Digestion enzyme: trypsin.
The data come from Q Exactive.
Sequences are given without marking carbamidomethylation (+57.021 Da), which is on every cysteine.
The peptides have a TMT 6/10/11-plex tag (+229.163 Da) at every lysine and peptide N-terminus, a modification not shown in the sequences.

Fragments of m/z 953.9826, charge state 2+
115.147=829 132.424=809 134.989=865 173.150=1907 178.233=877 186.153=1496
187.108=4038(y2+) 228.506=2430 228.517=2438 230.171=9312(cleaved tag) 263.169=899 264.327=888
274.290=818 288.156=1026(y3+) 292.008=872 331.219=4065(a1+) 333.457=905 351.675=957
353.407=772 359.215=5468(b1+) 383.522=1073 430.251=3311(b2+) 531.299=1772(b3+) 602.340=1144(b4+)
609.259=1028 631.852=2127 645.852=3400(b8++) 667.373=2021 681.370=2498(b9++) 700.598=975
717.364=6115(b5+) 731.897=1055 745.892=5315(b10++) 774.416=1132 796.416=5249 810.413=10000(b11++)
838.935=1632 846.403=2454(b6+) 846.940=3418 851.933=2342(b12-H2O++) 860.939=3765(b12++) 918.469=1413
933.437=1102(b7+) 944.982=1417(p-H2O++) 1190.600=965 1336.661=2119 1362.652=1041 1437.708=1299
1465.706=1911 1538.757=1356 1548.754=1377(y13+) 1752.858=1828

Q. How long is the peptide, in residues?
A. 14 residues.

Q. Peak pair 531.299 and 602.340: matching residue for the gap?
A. A difference of 71.041 is observed; it matches alanine (A), residue mass 71.037.

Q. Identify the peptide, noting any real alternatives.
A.
1. EATADESKAEETPA: 99%

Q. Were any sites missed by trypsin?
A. The peptide has 1, after K8.

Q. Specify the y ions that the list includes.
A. y2, y3 and y13.

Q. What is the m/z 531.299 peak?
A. The ion at m/z 531.299 is b3+, corresponding to the first 3 residues (EAT), charge 1+.